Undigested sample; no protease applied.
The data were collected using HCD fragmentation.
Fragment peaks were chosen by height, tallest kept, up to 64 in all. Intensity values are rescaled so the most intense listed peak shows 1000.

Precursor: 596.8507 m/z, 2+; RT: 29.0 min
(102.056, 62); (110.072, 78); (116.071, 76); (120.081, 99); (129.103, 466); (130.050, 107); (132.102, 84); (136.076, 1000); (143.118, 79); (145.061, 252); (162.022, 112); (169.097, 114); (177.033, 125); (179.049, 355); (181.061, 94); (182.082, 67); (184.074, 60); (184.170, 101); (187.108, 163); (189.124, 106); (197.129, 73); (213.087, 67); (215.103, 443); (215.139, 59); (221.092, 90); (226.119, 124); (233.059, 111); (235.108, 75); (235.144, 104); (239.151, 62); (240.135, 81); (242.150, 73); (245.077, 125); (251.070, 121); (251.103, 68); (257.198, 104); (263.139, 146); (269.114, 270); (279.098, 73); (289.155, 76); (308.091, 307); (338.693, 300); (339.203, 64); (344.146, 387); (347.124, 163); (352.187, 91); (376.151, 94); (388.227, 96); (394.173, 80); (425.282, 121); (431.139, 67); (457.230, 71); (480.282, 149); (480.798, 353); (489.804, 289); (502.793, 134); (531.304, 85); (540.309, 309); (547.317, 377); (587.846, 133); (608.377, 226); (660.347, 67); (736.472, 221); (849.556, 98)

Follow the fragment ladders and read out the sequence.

Neutral precursor mass: 1191.687 Da, from m/z 596.8507 at charge 2+.

y-ion ladder, read starting at the C-terminus, from H2O plus a proton (19.018):
y1 132.102: +113.084 = L/I
y2 189.124: +57.022 = G
y3 352.187: +163.063 = Y
y4 480.282: +128.095 = K
y5 608.377: +128.095 = K
y6 736.472: +128.095 = K
y7 849.556: +113.084 = L/I
Going from the last y ion to the whole peptide (MH+): 343.14 = residues left unassigned

b ions: N-terminus first, starting mass one proton (1.007):
b2 215.103: +214.096 = a gap, perhaps D + V
b3 344.146: +129.043 = E
b4 457.230: +113.084 = L/I

Together the steps give {214.096}ELKKKYGL, with each open stretch written as its mass. L is written for L/I.

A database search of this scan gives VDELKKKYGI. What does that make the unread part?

The gap of 214.096 is VD, calculated 214.095.
Calculated mass 1191.686 Da; observed 1191.687 Da.

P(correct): 99%
Assigned peaks: 102.056 -> imm. E | 132.102 -> y1 | 136.076 -> imm. Y | 187.108 -> a2 | 189.124 -> y2 | 215.103 -> b2 | 221.092 -> internal YG | 245.077 -> internal DE | 257.198 -> internal KK | 344.146 -> b3 | 352.187 -> y3 | 425.282 -> y7^2+ | 457.230 -> b4 | 480.282 -> y4 | 480.798 -> y8-H2O^2+ | 489.804 -> y8^2+ | 502.793 -> b8^2+ | 531.304 -> b9^2+ | 547.317 -> y9^2+ | 587.846 -> p-H2O^2+ | 608.377 -> y5 | 736.472 -> y6 | 849.556 -> y7